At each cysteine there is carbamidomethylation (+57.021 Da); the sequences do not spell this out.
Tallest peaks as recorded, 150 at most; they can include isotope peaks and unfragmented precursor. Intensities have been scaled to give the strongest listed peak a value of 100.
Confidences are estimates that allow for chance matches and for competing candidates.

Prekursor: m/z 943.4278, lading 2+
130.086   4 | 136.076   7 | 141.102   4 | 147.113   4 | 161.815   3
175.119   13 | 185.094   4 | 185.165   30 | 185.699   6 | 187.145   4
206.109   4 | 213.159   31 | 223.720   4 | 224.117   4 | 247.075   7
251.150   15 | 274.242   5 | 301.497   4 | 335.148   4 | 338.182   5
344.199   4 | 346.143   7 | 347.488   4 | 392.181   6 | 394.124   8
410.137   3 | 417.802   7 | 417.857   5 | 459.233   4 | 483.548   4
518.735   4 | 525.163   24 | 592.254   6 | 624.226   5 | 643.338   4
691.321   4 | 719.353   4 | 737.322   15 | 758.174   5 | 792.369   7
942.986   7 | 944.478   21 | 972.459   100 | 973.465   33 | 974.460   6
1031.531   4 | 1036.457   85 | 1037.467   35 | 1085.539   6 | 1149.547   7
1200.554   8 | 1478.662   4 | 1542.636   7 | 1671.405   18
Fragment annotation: 175.119 is y1, 335.148 is y2, 592.254 is y4, 691.321 is y5, 792.369 is y6, 1036.457 is y8, 518.735 is y8++, 1149.547 is y9, 1542.636 is y12, 213.159 is b2, 344.199 is b3, 459.233 is b4, 737.322 is b6, 972.459 is y8-CH4SO, 1085.539 is y9-CH4SO, 1478.662 is y12-CH4SO, 185.165 is a2, 247.075 is int MD, 346.143 is int VMD, 392.181 is int YDI, 394.124 is int DYD, 410.137 is int MDY, 525.163 is int MDYD, 136.076 is immonium Y, 973.465 is y8-CH4SO isotope, 974.460 is y8-CH4SO 2nd isotope, 1037.467 is y8 isotope
Plausible peptides:
1. IVMDYDIPM(ox)TVEQCR (0.98)
Modifications: oxidation on M9 | Elemental formula: C79H128N20O27S3 | Theoretical neutral mass: 1884.8420 Da | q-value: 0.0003 | Protein match: NADH dehydrogenase [ubiquinone] 1 alpha subcomplex subunit 6 (ND-B14, Q7JZK1) | Measured neutral mass: 1884.841 Da | Order taken from the database: I1-V2, Y5-D6, P8-M9, E12-Q13

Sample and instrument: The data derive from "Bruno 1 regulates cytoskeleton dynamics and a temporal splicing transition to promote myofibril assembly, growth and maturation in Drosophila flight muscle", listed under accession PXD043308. The sample comes from Drosophila melanogaster. Experimental condition: material: flight muscle. Cleavage enzyme: trypsin. Data were collected with HCD fragmentation on Q Exactive HF.